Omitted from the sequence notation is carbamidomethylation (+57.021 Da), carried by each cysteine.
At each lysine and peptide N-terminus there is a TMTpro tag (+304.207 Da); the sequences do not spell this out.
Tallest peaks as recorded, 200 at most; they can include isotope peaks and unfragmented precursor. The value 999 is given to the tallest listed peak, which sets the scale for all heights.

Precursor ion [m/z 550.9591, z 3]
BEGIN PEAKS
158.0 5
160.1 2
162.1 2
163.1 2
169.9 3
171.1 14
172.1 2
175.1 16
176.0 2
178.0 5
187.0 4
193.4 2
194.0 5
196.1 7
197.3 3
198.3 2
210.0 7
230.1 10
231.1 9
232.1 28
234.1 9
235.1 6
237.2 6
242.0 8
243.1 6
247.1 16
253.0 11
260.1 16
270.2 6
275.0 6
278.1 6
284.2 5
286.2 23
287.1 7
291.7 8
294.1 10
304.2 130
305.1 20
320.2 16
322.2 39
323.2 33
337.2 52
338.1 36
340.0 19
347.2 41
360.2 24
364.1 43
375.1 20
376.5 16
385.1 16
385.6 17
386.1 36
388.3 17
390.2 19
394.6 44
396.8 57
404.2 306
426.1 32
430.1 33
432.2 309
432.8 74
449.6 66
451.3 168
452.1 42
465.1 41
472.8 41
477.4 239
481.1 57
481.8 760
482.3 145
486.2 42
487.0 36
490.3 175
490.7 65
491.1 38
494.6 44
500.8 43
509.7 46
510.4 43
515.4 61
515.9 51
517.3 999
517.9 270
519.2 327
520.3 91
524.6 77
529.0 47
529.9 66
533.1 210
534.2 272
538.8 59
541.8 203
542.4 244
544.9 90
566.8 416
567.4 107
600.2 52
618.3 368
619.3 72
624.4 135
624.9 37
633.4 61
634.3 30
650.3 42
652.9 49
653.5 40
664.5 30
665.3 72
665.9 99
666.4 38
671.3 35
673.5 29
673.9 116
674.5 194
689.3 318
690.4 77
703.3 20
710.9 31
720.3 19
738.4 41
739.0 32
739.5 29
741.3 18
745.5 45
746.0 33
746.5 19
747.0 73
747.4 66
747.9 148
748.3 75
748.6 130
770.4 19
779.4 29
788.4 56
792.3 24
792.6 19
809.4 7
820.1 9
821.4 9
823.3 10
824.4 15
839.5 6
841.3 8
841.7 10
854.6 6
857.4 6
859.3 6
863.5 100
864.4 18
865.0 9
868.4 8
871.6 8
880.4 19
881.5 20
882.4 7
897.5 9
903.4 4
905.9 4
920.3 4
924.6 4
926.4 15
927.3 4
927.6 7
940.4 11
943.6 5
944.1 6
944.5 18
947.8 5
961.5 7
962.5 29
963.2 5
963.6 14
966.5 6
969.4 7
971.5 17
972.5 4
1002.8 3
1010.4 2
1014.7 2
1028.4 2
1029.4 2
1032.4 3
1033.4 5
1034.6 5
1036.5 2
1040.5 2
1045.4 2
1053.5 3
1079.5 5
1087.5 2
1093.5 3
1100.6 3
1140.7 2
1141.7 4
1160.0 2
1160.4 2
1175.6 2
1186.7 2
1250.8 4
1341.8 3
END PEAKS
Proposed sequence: SITGEAVAVDGDGR 99%
Modifications: only the fixed ones | Molecular formula: C62[13C]7H116N18[15N]2O26 | Monoisotopic mass: 1649.8545 Da | Intensity explained: 46% | Bonds covered: 8 of 13 | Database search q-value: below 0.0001 | Source protein: biotin--[biotin carboxyl-carrier protein] ligase (KY5_5063, A0A291QEE3) | Protein positions: 251-264
Assignments: y2+ (232.1), y3+ (347.2), y4+ (404.2), b6++ (432.2), a2+ (477.4), b7++ (481.8), b8++ (517.3), y5+ (519.2), y5+ isotope (520.3), parent-H2O+++ (544.9), b9++ (566.8), y6-H2O+ (600.2), y6+ (618.3), y6+ isotope (619.3), b10++ (624.4), b11++ (652.9), y7-H2O+ (671.3), y7+ (689.3), y7+ isotope (690.4), b13++ (739.0), y8+ (788.4), b6+ (863.5), b6+ isotope (864.4), b7+ (962.5)

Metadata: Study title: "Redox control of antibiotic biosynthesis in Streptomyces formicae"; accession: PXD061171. Sample species: Streptomyces formicae. Sample details: material: whole-cell biomass; medium: SFM agar; time: 5 days growth. Protease for the digest: trypsin. MS/MS on Orbitrap Eclipse, fragmentation by CID. Fragment masses are of low resolution, good to about 0.5 m/z.